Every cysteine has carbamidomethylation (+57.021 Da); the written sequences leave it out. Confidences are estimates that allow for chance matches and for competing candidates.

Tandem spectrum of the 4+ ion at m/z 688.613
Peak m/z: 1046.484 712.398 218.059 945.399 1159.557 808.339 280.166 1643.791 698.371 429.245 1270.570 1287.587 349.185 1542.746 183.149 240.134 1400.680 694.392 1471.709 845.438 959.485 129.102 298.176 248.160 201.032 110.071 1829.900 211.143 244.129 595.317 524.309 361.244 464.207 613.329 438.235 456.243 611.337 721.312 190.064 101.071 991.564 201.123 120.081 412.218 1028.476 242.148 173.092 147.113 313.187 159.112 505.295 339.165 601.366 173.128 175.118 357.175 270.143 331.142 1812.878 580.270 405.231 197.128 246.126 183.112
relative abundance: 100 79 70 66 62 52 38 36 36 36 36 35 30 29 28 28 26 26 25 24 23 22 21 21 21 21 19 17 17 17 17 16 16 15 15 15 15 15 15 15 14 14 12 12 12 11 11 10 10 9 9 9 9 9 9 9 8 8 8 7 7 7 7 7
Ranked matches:
* KQPTGTVPLSVTAALQLTHSQEDSSR (very high)
Matched intensity: 60%
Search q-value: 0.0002
Stretches of unproven order: K1-T6, S10-V11, L17-T18, Q21-E22
Assigned peaks: Imm-Q at 101.071; Imm-H at 110.071; b2-H2O++ at 120.081; int TA at 173.092; int TV-CO at 173.128; y1 at 175.118; int TV-H2O at 183.112; int PL-CO at 183.149; int VP at 197.128; int TV at 201.123; int PL at 211.143; b2-NH3 at 240.134; int LQ at 242.148; int TAA at 244.129; int TVP-H2O at 280.166; int TVP at 298.176; int ALQ at 313.187; y3 at 349.185; int PTGT at 357.175; b8++ at 405.231; b4-NH3 at 438.235; int PTGTV at 456.243; y4 at 464.207; y10++ at 580.270; b6-H2O at 595.317; b6 at 613.329; b7-H2O at 694.392; b7 at 712.398; y6 at 721.312; y7 at 808.339; y8 at 945.399; b10-H2O at 991.564; y11-NH3 at 1270.570; y11 at 1287.587; y12 at 1400.680; y13 at 1471.709; y14 at 1542.746; y15 at 1643.791; y17-NH3 at 1812.878; y17 at 1829.900
Another precursor seems to contribute: GCLSNFSSYLTK, 2+, precursor 688.83. Ions: y1 at 147.113; b2 at 218.059; y2 at 248.160; b3 at 331.142; y3 at 361.244; y4 at 524.309; y5 at 611.337; y6 at 698.371; y7 at 845.438; y8 at 959.485

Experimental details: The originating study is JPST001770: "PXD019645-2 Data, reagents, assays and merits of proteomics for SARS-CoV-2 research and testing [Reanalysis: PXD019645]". For digestion, trypsin was used. The instrument in this experiment was Orbitrap Fusion Lumos.